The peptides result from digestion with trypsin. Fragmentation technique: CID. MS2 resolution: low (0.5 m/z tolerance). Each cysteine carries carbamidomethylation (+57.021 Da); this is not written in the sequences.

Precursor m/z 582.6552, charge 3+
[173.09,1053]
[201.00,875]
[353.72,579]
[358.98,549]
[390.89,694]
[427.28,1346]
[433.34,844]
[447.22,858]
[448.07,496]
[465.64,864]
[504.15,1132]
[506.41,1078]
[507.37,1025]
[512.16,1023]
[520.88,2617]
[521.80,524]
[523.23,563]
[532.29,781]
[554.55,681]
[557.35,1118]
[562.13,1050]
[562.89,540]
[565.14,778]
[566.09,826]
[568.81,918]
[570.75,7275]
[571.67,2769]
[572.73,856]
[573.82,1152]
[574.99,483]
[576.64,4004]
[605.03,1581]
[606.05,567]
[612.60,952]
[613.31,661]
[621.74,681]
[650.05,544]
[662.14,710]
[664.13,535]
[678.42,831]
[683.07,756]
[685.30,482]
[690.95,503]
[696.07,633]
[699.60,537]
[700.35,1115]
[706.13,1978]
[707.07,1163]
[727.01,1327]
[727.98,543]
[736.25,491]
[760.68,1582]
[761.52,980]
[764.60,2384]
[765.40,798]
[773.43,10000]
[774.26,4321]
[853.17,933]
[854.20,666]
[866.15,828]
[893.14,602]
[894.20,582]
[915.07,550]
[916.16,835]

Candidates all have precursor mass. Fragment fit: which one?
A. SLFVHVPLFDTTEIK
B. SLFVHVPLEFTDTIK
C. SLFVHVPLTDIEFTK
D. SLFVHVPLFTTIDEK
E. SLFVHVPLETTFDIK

D (SLFVHVPLFTTIDEK). Matched b and y ions stand at 14 for A, 12 for B, 11 for C, 20 for D and 15 for E.

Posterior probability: 99%
Ion assignments:
| m/z | ion |
|---|---|
| 201.00 | b2 |
| 390.89 | y3 |
| 427.28 | y7(2+) |
| 447.22 | b8(2+) or b4 |
| 504.15 | y4 |
| 520.88 | b9(2+) |
| 532.29 | y9(2+) |
| 562.13 | b10-H2O(2+) |
| 566.09 | b5-H2O |
| 576.64 | p-H2O(3+) |
| 605.03 | y5 |
| 606.05 | y5 13C |
| 621.74 | b11(2+) |
| 678.42 | b12(2+) |
| 683.07 | b6 |
| 699.60 | y12(2+) |
| 706.13 | y6 |
| 707.07 | y6 13C |
| 773.43 | y13(2+) |
| 853.17 | y7 |